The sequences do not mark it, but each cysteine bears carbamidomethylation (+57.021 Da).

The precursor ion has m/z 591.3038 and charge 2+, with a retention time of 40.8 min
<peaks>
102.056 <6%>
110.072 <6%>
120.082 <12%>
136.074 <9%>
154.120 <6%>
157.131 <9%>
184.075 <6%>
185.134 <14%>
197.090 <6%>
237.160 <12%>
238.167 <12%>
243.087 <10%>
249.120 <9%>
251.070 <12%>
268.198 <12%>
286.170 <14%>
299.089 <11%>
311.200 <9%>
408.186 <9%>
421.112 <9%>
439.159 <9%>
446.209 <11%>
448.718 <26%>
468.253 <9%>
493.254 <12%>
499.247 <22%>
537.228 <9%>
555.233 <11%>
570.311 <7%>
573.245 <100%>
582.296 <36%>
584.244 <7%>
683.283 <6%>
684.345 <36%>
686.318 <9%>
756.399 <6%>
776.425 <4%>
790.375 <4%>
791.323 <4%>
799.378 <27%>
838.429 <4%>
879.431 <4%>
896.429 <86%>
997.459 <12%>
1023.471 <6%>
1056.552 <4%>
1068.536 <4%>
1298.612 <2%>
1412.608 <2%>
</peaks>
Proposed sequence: IATPDGGFFTR
Confidence in the match: 98%
Mods: none; Molecular formula: C54H80N14O16; Mass error: +4.5 ppm; Share of listed intensity explained: 40%; Precursor neutral mass: 1180.593 Da; Residues whose order the peaks leave open: I1-A2, F8-R11
Interpreted peaks: 570.311 (y4), 684.345 (y6 +GG), 799.378 (y7 +D), 896.429 (y8 +P), 448.718 (y8 2+), 997.459 (y9 +T), 499.247 (y9 2+), 157.131 (a2), 582.296 (precursor-H2O 2+), 120.082 (immonium F)

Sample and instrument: Phosphopeptide analysis by LC-MS/MS on a TripleTOF 5600; identification with Mascot and label-free quantification with Skyline. Recorded for this sample: organism: Physcomitrella patens. Enzyme: trypsin. Acquisition instrument: TripleTOF 5600.